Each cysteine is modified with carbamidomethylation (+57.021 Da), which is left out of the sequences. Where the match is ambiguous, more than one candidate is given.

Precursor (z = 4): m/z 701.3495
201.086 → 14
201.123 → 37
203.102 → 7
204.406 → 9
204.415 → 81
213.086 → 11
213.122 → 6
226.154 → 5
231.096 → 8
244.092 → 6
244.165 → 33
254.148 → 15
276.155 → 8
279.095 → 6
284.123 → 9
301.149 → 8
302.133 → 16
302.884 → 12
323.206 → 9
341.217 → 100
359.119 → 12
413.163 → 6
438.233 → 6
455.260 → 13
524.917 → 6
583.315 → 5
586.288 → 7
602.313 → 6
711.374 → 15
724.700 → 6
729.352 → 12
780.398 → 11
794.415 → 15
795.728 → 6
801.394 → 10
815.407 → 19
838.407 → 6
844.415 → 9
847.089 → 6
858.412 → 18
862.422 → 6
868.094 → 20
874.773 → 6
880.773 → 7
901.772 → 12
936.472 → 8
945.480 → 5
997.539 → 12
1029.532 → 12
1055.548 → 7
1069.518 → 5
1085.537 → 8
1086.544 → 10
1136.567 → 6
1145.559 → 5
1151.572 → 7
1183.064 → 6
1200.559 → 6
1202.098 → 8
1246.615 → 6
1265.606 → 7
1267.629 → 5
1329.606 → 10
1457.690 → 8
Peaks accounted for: 244.165 [y2+], 341.217 [y3+], 455.260 [y4+], 583.315 [y5+], 711.374 [y6+], 858.412 [y7+], 1085.537 [y9+], 1200.559 [y10+], 1329.606 [y11+], 1457.690 [y12+], 729.352 [y12++], 936.472 [y16++], 1086.544 [y19++], 724.700 [y19+++], 801.394 [y21+++], 844.415 [y22+++], 868.094 [y23+++], 901.772 [y24+++], 201.123 [b2+], 226.154 [y2-H2O+], 323.206 [y3-H2O+], 438.233 [y4-NH3+], 794.415 [y7-CH4SO+], 1136.567 [y10-CH4SO+], 1265.606 [y11-CH4SO+], 254.148 [b3-H2O+], 201.086 [int(AE)], 203.102 [int(ET-CO)], 213.086 [int(ET-H2O)], 231.096 [int(ET)], 244.092 [int(DQ)], 284.123 [int(TAE-H2O)], 301.149 [int(N[+0.9840]GK)], 302.133 [int(TAE)]
Suggested sequence: VTAETEN[+0.9840]GKTVTIKEDQVM[+15.9949]QQNPPK (prob. 75%)
Observed mass: 2801.369 Da

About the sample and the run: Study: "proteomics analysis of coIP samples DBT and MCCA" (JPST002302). Derived from Mus musculus. Heart lysates in RIPA buffer immunoprecipitated with anti-DBT, anti-MCCA or IgG on protein G beads; tryptic peptides analysed label-free by nanoLC C18 on Q Exactive HF, positive ESI, data-dependent acquisition. Conditions of this sample: genotype: wild type; treatment: anti-MCCA antibody pull-down. The sample was digested using trypsin. Ions fragmented via HCD.